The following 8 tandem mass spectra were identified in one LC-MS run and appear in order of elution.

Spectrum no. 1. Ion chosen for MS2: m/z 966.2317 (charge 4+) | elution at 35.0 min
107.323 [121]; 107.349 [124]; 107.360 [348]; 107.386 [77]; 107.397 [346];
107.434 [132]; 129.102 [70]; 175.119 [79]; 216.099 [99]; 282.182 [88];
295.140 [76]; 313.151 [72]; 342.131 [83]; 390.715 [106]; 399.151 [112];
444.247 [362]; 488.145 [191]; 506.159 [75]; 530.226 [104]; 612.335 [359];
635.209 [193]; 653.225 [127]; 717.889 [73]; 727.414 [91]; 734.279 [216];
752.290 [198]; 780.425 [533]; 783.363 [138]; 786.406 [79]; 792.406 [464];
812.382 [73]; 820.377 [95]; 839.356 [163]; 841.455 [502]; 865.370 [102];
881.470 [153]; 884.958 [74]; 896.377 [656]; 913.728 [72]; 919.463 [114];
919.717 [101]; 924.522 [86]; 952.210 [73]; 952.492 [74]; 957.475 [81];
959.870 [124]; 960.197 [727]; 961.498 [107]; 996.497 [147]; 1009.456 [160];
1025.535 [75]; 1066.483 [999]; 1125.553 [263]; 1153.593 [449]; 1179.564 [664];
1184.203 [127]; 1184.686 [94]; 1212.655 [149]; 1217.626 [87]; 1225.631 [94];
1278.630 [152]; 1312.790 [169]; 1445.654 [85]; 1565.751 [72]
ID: ALRVESANPSQPLALTEVEAYGPEDVEDTPAPAPAEK (0.90)
Molecular formula: C168H265N43O61
Mass error: +0.5 ppm
Matched intensity: 31%
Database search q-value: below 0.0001
Explained peaks:
107.323 [121] ?; 107.349 [124] ?; 107.360 [348] ?; 107.386 [77] ?; 107.397 [346] ?;
107.434 [132] ?; 129.102 [70] y1-18; 175.119 [79] ?; 216.099 [99] ?; 282.182 [88] PLA internal;
295.140 [76] PSQ-18 internal; 313.151 [72] PSQ internal; 342.131 [83] PED internal; 390.715 [106] y8(2+); 399.151 [112] GPED internal;
444.247 [362] y4; 488.145 [191] ?; 506.159 [75] ?; 530.226 [104] ?; 612.335 [359] y6;
635.209 [193] ?; 653.225 [127] ?; 717.889 [73] b14(2+); 727.414 [91] b7; 734.279 [216] ?;
752.290 [198] ?; 780.425 [533] y8; 783.363 [138] y15(2+); 786.406 [79] ?; 792.406 [464] ?;
812.382 [73] ?; 820.377 [95] ?; 839.356 [163] ?; 841.455 [502] b8; 865.370 [102] ?;
881.470 [153] y9; 884.958 [74] ?; 896.377 [656] ?; 913.728 [72] ?; 919.463 [114] ?;
919.717 [101] ?; 924.522 [86] ?; 952.210 [73] ?; 952.492 [74] ?; 957.475 [81] ?;
959.870 [124] ?; 960.197 [727] ?; 961.498 [107] ?; 996.497 [147] y10; 1009.456 [160] ?;
1025.535 [75] b10; 1066.483 [999] ?; 1125.553 [263] y11; 1153.593 [449] b11; 1179.564 [664] ?;
1184.203 [127] ?; 1184.686 [94] ?; 1212.655 [149] ?; 1217.626 [87] ?; 1225.631 [94] ?;
1278.630 [152] ?; 1312.790 [169] ?; 1445.654 [85] ?; 1565.751 [72] y15
Probably co-isolated: ETGCDFVIGLGGGSSMDSAK (2+), giving 506.159 b5; 653.225 b6; 752.290 b7; 839.356 y9; 865.370 b8; 896.377 y10; 1009.456 y11; 1066.483 y12; 1179.564 y13; 1278.630 y14

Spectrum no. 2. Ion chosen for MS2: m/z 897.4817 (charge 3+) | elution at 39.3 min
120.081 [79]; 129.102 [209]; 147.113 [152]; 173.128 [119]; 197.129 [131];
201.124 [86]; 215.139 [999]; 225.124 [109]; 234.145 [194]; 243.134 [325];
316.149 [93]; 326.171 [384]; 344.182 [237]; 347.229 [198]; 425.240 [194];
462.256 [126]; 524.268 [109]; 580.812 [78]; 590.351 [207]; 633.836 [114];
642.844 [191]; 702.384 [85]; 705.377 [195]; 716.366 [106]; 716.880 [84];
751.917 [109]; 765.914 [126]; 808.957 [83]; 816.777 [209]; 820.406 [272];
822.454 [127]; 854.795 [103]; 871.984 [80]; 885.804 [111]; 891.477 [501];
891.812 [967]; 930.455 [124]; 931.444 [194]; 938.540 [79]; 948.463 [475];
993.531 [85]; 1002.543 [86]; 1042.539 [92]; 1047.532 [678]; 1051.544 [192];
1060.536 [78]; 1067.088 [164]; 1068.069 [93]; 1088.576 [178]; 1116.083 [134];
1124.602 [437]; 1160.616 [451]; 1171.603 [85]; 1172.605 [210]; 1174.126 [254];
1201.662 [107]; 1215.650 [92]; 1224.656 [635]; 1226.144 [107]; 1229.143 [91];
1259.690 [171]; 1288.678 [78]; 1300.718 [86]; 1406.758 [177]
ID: EITVDEEARKIFVIVQDDKDLSK (0.99)
Molecular formula: C118H196N30O41
Mass error: +2.2 ppm
Matched intensity: 86%
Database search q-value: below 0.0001
Explained peaks:
120.081 [79] imm F; 129.102 [209] y1-18; 147.113 [152] y1; 173.128 [119] TV-28 internal; 197.129 [131] ?;
201.124 [86] TV internal; 215.139 [999] a2; 225.124 [109] b2-18; 234.145 [194] y2; 243.134 [325] b2;
316.149 [93] TVD internal; 326.171 [384] b3-18; 344.182 [237] b3; 347.229 [198] y3; 425.240 [194] b4-18;
462.256 [126] y4; 524.268 [109] y9(2+); 580.812 [78] y10(2+); 590.351 [207] y5; 633.836 [114] b11-18(2+);
642.844 [191] b11(2+); 702.384 [85] ?; 705.377 [195] y6; 716.366 [106] ?; 716.880 [84] ?;
751.917 [109] ?; 765.914 [126] b13(2+); 808.957 [83] ?; 816.777 [209] y21(3+); 820.406 [272] y7;
822.454 [127] b14(2+); 854.795 [103] ?; 871.984 [80] b15(2+); 885.804 [111] ?; 891.477 [501] prec-18(3+);
891.812 [967] prec-17(3+); 930.455 [124] y8-18; 931.444 [194] y8-17; 938.540 [79] ?; 948.463 [475] y8;
993.531 [85] b17(2+); 1002.543 [86] ?; 1042.539 [92] b18-17(2+); 1047.532 [678] y9; 1051.544 [192] ?;
1060.536 [78] ?; 1067.088 [164] y18(2+); 1068.069 [93] ?; 1088.576 [178] ?; 1116.083 [134] y19-17(2+);
1124.602 [437] y19(2+); 1160.616 [451] y10; 1171.603 [85] b10; 1172.605 [210] b20(2+); 1174.126 [254] y20(2+);
1201.662 [107] ?; 1215.650 [92] y21-18(2+); 1224.656 [635] y21(2+); 1226.144 [107] ?; 1229.143 [91] b21(2+);
1259.690 [171] y11; 1288.678 [78] ?; 1300.718 [86] ?; 1406.758 [177] y12

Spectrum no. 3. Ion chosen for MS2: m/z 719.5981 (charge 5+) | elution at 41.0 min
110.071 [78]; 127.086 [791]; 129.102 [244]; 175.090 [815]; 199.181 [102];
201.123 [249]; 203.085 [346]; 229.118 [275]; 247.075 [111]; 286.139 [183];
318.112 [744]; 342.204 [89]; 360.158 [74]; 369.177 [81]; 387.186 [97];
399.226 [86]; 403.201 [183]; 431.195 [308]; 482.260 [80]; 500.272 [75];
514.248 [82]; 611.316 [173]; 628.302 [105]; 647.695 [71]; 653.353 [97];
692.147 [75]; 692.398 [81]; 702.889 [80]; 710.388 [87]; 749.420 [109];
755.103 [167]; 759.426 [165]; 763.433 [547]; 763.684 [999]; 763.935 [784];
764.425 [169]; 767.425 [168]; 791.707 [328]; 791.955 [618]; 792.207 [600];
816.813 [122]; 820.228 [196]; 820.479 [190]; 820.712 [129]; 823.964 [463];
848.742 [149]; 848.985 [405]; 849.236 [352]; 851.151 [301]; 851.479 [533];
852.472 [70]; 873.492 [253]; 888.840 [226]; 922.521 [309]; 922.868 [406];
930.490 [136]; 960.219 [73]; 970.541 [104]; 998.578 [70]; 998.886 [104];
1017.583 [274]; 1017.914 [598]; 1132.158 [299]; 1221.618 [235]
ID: AMDLIGDLTLCGKPILGHVIAIKPGHGPNTELTAK (0.90)
Molecular formula: C160H269N43O46S2
Mass error: +1.9 ppm
Matched intensity: 48%
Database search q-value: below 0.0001
Explained peaks:
110.071 [78] imm H; 127.086 [791] ?; 129.102 [244] y1-18; 175.090 [815] a2; 199.181 [102] ?;
201.123 [249] y2-17; 203.085 [346] b2; 229.118 [275] ?; 247.075 [111] ?; 286.139 [183] IGD internal;
318.112 [744] b3; 342.204 [89] DLI internal; 360.158 [74] MDL internal; 369.177 [81] ?; 387.186 [97] GDLT internal;
399.226 [86] DLIG internal; 403.201 [183] a4; 431.195 [308] b4; 482.260 [80] ?; 500.272 [75] ?;
514.248 [82] ?; 611.316 [173] y12(2+); 628.302 [105] ?; 647.695 [71] ?; 653.353 [97] ?;
692.147 [75] ?; 692.398 [81] ?; 702.889 [80] ?; 710.388 [87] ?; 749.420 [109] ?;
755.103 [167] y22(3+); 759.426 [165] ?; 763.433 [547] ?; 763.684 [999] ?; 763.935 [784] ?;
764.425 [169] ?; 767.425 [168] y15(2+); 791.707 [328] ?; 791.955 [618] ?; 792.207 [600] ?;
816.813 [122] y24(3+); 820.228 [196] ?; 820.479 [190] ?; 820.712 [129] ?; 823.964 [463] y16(2+);
848.742 [149] ?; 848.985 [405] ?; 849.236 [352] ?; 851.151 [301] y25(3+); 851.479 [533] y25(3+) M+1;
852.472 [70] ?; 873.492 [253] y17(2+); 888.840 [226] b26(3+); 922.521 [309] y27(3+); 922.868 [406] ?;
930.490 [136] y9; 960.219 [73] y28(3+); 970.541 [104] y19(2+); 998.578 [70] ?; 998.886 [104] ?;
1017.583 [274] y30(3+); 1017.914 [598] y30(3+) M+1; 1132.158 [299] y22(2+); 1221.618 [235] y12

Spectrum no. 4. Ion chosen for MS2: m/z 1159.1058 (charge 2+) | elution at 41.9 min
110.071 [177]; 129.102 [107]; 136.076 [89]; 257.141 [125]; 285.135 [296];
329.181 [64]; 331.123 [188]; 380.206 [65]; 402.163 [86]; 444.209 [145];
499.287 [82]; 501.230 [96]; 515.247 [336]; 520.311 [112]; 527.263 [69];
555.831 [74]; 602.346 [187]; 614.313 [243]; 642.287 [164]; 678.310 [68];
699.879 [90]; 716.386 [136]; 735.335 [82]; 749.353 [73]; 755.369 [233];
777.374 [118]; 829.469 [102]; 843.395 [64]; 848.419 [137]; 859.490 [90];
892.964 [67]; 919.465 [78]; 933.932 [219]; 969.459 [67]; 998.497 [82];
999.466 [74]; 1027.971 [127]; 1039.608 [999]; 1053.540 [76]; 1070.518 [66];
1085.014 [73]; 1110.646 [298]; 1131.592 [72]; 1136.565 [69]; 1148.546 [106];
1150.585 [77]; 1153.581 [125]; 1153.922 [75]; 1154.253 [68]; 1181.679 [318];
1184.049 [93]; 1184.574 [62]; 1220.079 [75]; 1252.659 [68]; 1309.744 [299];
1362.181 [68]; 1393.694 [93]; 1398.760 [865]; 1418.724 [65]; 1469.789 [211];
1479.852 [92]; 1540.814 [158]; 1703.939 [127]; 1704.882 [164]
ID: DSGAIAVYAAPGSNAINTVDALVK (0.90)
Molecular formula: C101H165N27O35
Mass error: +0.4 ppm
Matched intensity: 33%
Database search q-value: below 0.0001
Explained peaks:
110.071 [177] ?; 129.102 [107] y1-18; 136.076 [89] imm Y; 257.141 [125] ?; 285.135 [296] ?;
329.181 [64] INT internal; 331.123 [188] b4; 380.206 [65] ?; 402.163 [86] ?; 444.209 [145] b5;
499.287 [82] ?; 501.230 [96] ?; 515.247 [336] b6; 520.311 [112] ?; 527.263 [69] ?;
555.831 [74] ?; 602.346 [187] ?; 614.313 [243] b7; 642.287 [164] ?; 678.310 [68] ?;
699.879 [90] y14(2+); 716.386 [136] ?; 735.335 [82] ?; 749.353 [73] ?; 755.369 [233] ?;
777.374 [118] b8; 829.469 [102] ?; 843.395 [64] ?; 848.419 [137] b9; 859.490 [90] y8;
892.964 [67] y18-18(2+); 919.465 [78] b10; 933.932 [219] ?; 969.459 [67] ?; 998.497 [82] b11-18;
999.466 [74] ?; 1027.971 [127] ?; 1039.608 [999] ?; 1053.540 [76] ?; 1070.518 [66] ?;
1085.014 [73] ?; 1110.646 [298] ?; 1131.592 [72] ?; 1136.565 [69] ?; 1148.546 [106] ?;
1150.585 [77] prec-17(2+); 1153.581 [125] ?; 1153.922 [75] ?; 1154.253 [68] ?; 1181.679 [318] ?;
1184.049 [93] ?; 1184.574 [62] ?; 1220.079 [75] ?; 1252.659 [68] ?; 1309.744 [299] ?;
1362.181 [68] ?; 1393.694 [93] ?; 1398.760 [865] y14; 1418.724 [65] ?; 1469.789 [211] y15;
1479.852 [92] ?; 1540.814 [158] y16; 1703.939 [127] ?; 1704.882 [164] ?
Probably co-isolated: HFLEDIKDGVYDGYVDMGIQAAPILNPAMRK (3+), giving 285.135 b2; 527.263 b4; 602.346 y5; 642.287 b5; 716.386 y6; 755.369 b6; 829.469 y7; 1039.608 y9; 1110.646 y10; 1181.679 y11; 1309.744 y12; 1479.852 y14

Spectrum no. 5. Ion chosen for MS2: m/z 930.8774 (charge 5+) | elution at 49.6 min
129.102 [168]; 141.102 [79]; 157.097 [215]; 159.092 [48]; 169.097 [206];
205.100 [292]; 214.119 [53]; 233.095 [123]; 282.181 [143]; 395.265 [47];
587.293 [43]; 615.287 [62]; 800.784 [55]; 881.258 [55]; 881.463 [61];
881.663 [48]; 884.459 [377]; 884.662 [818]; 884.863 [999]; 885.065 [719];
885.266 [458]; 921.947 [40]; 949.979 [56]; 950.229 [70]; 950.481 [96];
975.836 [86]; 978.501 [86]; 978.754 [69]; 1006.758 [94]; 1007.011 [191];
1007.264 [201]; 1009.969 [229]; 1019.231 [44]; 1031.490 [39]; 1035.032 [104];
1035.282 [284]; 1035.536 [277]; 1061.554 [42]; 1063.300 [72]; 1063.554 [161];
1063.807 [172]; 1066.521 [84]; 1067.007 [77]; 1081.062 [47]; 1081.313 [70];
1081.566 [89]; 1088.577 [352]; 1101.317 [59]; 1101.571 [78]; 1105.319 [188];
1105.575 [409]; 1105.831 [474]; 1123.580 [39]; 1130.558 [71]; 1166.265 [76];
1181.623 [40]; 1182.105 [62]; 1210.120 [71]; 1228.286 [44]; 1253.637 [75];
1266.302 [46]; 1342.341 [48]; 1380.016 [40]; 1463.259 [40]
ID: TMPAILNLNWGAWEKPLVDQIKLPAEMWERNEGTNEEAKK (0.90)
Molecular formula: C208H325N55O62S2
Mass error: +2.1 ppm
Matched intensity: 43%
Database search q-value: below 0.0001
Explained peaks:
129.102 [168] y1-18; 141.102 [79] ?; 157.097 [215] ?; 159.092 [48] imm W; 169.097 [206] ?;
205.100 [292] a2; 214.119 [53] ?; 233.095 [123] b2; 282.181 [143] ?; 395.265 [47] ?;
587.293 [43] ?; 615.287 [62] ?; 800.784 [55] ?; 881.258 [55] ?; 881.463 [61] ?;
881.663 [48] ?; 884.459 [377] y38(5+); 884.662 [818] y38(5+) M+1; 884.863 [999] y38(5+) M+2; 885.065 [719] y38(5+) M+3;
885.266 [458] ?; 921.947 [40] ?; 949.979 [56] ?; 950.229 [70] ?; 950.481 [96] ?;
975.836 [86] y25(3+); 978.501 [86] ?; 978.754 [69] ?; 1006.758 [94] ?; 1007.011 [191] ?;
1007.264 [201] ?; 1009.969 [229] y17(2+); 1019.231 [44] ?; 1031.490 [39] ?; 1035.032 [104] ?;
1035.282 [284] ?; 1035.536 [277] ?; 1061.554 [42] y27(3+); 1063.300 [72] ?; 1063.554 [161] ?;
1063.807 [172] ?; 1066.521 [84] y18(2+); 1067.007 [77] ?; 1081.062 [47] ?; 1081.313 [70] ?;
1081.566 [89] ?; 1088.577 [352] ?; 1101.317 [59] ?; 1101.571 [78] ?; 1105.319 [188] ?;
1105.575 [409] ?; 1105.831 [474] ?; 1123.580 [39] y28(3+); 1130.558 [71] y19(2+); 1166.265 [76] y30(3+);
1181.623 [40] ?; 1182.105 [62] ?; 1210.120 [71] ?; 1228.286 [44] y31(3+); 1253.637 [75] ?;
1266.302 [46] y32(3+); 1342.341 [48] ?; 1380.016 [40] ?; 1463.259 [40] y25(2+)

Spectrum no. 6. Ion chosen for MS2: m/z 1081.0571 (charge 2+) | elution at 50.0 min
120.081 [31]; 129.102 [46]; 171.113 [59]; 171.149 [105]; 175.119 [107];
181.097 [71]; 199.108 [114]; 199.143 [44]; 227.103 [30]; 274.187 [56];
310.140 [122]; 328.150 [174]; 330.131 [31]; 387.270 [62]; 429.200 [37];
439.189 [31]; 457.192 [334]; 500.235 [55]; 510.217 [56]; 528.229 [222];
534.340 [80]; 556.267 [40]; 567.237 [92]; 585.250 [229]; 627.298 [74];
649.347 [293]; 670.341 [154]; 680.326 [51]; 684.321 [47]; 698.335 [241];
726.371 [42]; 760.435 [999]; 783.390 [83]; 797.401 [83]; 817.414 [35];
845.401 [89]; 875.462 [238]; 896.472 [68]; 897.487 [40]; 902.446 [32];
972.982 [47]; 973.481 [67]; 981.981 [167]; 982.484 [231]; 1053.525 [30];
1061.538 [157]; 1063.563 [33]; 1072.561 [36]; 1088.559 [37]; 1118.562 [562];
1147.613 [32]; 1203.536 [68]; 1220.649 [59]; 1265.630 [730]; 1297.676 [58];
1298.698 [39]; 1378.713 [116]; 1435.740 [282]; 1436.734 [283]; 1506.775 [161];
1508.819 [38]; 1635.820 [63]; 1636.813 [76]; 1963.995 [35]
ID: VVPTEEAGIFGWDPEFIVR (0.99)
Molecular formula: C102H149N23O29
Mass error: +4.9 ppm
Matched intensity: 76%
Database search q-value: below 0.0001
Explained peaks:
120.081 [31] imm F; 129.102 [46] ?; 171.113 [59] GI internal; 171.149 [105] a2; 175.119 [107] y1;
181.097 [71] PT-18 internal; 199.108 [114] PT internal; 199.143 [44] b2; 227.103 [30] PE internal; 274.187 [56] y2;
310.140 [122] PTE-18 internal; 328.150 [174] PTE internal; 330.131 [31] EEA internal; 387.270 [62] y3; 429.200 [37] ?;
439.189 [31] ?; 457.192 [334] PTEE internal; 500.235 [55] ?; 510.217 [56] ?; 528.229 [222] PTEEA internal;
534.340 [80] y4; 556.267 [40] ?; 567.237 [92] ?; 585.250 [229] PTEEAG internal; 627.298 [74] ?;
649.347 [293] ?; 670.341 [154] ?; 680.326 [51] ?; 684.321 [47] ?; 698.335 [241] ?;
726.371 [42] b7; 760.435 [999] y6; 783.390 [83] b8; 797.401 [83] ?; 817.414 [35] ?;
845.401 [89] ?; 875.462 [238] y7; 896.472 [68] b9; 897.487 [40] ?; 902.446 [32] ?;
972.982 [47] y17-18(2+); 973.481 [67] y17-18(2+) M+1; 981.981 [167] y17(2+); 982.484 [231] y17(2+) M+1; 1053.525 [30] ?;
1061.538 [157] y8; 1063.563 [33] ?; 1072.561 [36] ?; 1088.559 [37] ?; 1118.562 [562] y9;
1147.613 [32] ?; 1203.536 [68] ?; 1220.649 [59] ?; 1265.630 [730] y10; 1297.676 [58] ?;
1298.698 [39] ?; 1378.713 [116] y11; 1435.740 [282] y12; 1436.734 [283] y12 M+1; 1506.775 [161] y13;
1508.819 [38] ?; 1635.820 [63] y14; 1636.813 [76] y14 M+1; 1963.995 [35] ?

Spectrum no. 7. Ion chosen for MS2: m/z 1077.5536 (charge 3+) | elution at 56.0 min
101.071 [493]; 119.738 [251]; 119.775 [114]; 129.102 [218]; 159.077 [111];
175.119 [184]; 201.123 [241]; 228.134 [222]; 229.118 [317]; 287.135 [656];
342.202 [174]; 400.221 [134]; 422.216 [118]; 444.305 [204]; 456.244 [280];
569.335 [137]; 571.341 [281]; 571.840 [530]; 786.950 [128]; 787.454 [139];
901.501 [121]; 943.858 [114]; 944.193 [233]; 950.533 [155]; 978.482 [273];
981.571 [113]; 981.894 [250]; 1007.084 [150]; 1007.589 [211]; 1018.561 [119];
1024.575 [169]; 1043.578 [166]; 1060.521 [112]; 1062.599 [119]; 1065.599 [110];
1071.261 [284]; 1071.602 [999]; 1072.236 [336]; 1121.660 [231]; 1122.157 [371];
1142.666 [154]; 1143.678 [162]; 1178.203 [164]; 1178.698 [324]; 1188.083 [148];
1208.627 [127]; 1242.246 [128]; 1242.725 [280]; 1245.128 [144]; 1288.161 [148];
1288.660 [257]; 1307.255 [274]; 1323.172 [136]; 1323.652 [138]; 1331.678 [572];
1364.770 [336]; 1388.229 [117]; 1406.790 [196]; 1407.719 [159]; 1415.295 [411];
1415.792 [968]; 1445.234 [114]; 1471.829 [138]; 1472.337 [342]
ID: DLLNISSLTDEEIHTLLDSAGPMKELFTK (0.90)
Molecular formula: C142H232N34O49S
Mass error: -1.2 ppm
Matched intensity: 20%
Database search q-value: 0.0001
Explained peaks:
101.071 [493] ?; 119.738 [251] ?; 119.775 [114] ?; 129.102 [218] y1-18; 159.077 [111] ?;
175.119 [184] ?; 201.123 [241] a2; 228.134 [222] ?; 229.118 [317] b2; 287.135 [656] ?;
342.202 [174] b3; 400.221 [134] ?; 422.216 [118] ?; 444.305 [204] ?; 456.244 [280] b4;
569.335 [137] b5; 571.341 [281] ?; 571.840 [530] ?; 786.950 [128] ?; 787.454 [139] ?;
901.501 [121] ?; 943.858 [114] ?; 944.193 [233] ?; 950.533 [155] ?; 978.482 [273] ?;
981.571 [113] ?; 981.894 [250] ?; 1007.084 [150] ?; 1007.589 [211] ?; 1018.561 [119] ?;
1024.575 [169] ?; 1043.578 [166] ?; 1060.521 [112] ?; 1062.599 [119] ?; 1065.599 [110] ?;
1071.261 [284] ?; 1071.602 [999] ?; 1072.236 [336] ?; 1121.660 [231] ?; 1122.157 [371] ?;
1142.666 [154] ?; 1143.678 [162] ?; 1178.203 [164] ?; 1178.698 [324] ?; 1188.083 [148] y21(2+);
1208.627 [127] y11; 1242.246 [128] ?; 1242.725 [280] ?; 1245.128 [144] ?; 1288.161 [148] y23(2+);
1288.660 [257] b24-18(2+); 1307.255 [274] ?; 1323.172 [136] y24-17(2+); 1323.652 [138] y12; 1331.678 [572] y24(2+);
1364.770 [336] ?; 1388.229 [117] y25(2+); 1406.790 [196] ?; 1407.719 [159] ?; 1415.295 [411] ?;
1415.792 [968] ?; 1445.234 [114] y26(2+); 1471.829 [138] ?; 1472.337 [342] ?

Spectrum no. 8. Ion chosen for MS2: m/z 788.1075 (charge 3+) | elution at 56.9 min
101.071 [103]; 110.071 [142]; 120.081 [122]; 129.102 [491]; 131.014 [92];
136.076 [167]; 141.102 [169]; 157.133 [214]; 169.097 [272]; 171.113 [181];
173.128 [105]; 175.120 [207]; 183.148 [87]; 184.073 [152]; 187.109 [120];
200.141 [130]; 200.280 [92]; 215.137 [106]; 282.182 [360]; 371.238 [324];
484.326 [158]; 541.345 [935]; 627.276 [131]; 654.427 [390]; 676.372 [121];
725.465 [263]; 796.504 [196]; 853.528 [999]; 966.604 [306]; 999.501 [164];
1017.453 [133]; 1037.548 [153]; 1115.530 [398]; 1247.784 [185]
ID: FAPWDLDNGVPALIGAALGLPVR (0.90)
Molecular formula: C111H172N28O29
Mass error: +6.8 ppm
Matched intensity: 69%
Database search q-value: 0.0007
Explained peaks:
101.071 [103] ?; 110.071 [142] ?; 120.081 [122] imm F; 129.102 [491] ?; 131.014 [92] ?;
136.076 [167] ?; 141.102 [169] AP-28 internal; 157.133 [214] ?; 169.097 [272] AP internal; 171.113 [181] IG internal;
173.128 [105] ?; 175.120 [207] y1; 183.148 [87] ?; 184.073 [152] ?; 187.109 [120] ?;
200.141 [130] ?; 200.280 [92] ?; 215.137 [106] ?; 282.182 [360] PAL internal; 371.238 [324] y3;
484.326 [158] y4; 541.345 [935] y5; 627.276 [131] PWDLD internal; 654.427 [390] y6; 676.372 [121] ?;
725.465 [263] y7; 796.504 [196] y8; 853.528 [999] y9; 966.604 [306] y10; 999.501 [164] ?;
1017.453 [133] ?; 1037.548 [153] ?; 1115.530 [398] b10; 1247.784 [185] y13

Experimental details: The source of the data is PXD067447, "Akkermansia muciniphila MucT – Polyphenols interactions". The sample was obtained from Akkermansia muciniphila ATCC BAA-835. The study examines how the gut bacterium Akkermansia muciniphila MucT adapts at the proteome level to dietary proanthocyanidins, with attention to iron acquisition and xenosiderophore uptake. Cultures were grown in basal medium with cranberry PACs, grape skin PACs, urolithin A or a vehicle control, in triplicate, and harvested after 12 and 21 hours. The peptides come from proteins digested with trypsin. The mass spectrometer used was Orbitrap Exploris 480, with HCD as the fragmentation method.